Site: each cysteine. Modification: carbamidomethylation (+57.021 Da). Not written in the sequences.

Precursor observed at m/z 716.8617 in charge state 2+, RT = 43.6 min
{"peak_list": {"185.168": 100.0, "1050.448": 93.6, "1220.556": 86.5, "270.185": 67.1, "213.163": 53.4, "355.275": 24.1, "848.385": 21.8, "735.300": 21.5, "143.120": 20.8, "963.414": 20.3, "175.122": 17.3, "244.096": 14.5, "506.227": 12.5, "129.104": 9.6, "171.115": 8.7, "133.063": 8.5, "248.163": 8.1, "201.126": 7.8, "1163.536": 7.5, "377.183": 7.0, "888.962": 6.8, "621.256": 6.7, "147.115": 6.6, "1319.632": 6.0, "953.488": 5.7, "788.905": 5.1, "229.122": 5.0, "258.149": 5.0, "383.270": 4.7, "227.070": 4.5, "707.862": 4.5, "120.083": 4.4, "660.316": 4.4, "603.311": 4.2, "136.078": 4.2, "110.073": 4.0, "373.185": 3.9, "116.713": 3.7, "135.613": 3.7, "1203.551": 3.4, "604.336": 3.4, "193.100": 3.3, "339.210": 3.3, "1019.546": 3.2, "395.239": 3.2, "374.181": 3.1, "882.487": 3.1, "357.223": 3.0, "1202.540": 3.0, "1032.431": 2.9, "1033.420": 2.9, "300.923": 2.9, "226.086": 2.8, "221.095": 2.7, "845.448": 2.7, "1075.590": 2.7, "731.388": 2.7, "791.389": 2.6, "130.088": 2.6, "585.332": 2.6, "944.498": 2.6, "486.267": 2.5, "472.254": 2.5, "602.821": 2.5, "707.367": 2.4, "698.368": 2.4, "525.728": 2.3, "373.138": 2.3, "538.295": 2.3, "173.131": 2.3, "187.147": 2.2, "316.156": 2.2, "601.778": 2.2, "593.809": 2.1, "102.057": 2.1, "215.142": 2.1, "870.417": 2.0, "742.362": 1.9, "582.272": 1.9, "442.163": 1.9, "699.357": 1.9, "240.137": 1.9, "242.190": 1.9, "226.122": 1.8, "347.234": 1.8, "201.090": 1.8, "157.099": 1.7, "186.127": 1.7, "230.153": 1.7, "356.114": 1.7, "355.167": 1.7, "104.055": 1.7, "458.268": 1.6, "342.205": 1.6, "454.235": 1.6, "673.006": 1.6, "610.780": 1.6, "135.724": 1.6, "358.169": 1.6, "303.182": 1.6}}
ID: IVGISDLNDESDR, 0.99
Mods: none | Precursor mass error: +17.2 ppm | Matched intensity: 76% | Backbone bonds with an ion: 11 of 12 | Organism: Brochothrix thermosphacta | Neutral mass: 1431.709 Da | Order not shown by the fragments: S11-D12
Ion assignments: 102.057 is immonium E, 129.104 is internal-VG-CO, 143.120 is internal-GI-CO, 157.099 is internal-VG, 171.115 is internal-GI, 173.131 is internal-IS-CO, 175.122 is y1, 185.168 is a2, 201.126 is internal-IS, 213.163 is b2, 229.122 is internal-DL, 240.137 is internal-GIS-H2O, 242.190 is a3, 258.149 is internal-GIS, 270.185 is b3, 316.156 is internal-ISD, 355.275 is a4, 377.183 is y3, 383.270 is b4, 506.227 is y4, 525.728 is y9++, 582.272 is y10++, 585.332 is b6, 601.778 is y11-H2O++, 610.780 is y11++, 621.256 is y5, 660.316 is y12++, 735.300 is y6, 848.385 is y7, 963.414 is y8, 1032.431 is y9-H2O, 1033.420 is y9-NH3, 1050.448 is y9, 1163.536 is y10, 1202.540 is y11-H2O, 1203.551 is y11-H2O iso1, 1220.556 is y11, 1319.632 is y12

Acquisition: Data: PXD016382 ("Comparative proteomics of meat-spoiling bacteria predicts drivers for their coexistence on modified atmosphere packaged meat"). Sample conditions: material: bacterial cells; medium: meat simulation medium; time: exponential growth phase. Digestion enzyme: trypsin. Which instrument and fragmentation? Q Exactive HF-X and HCD.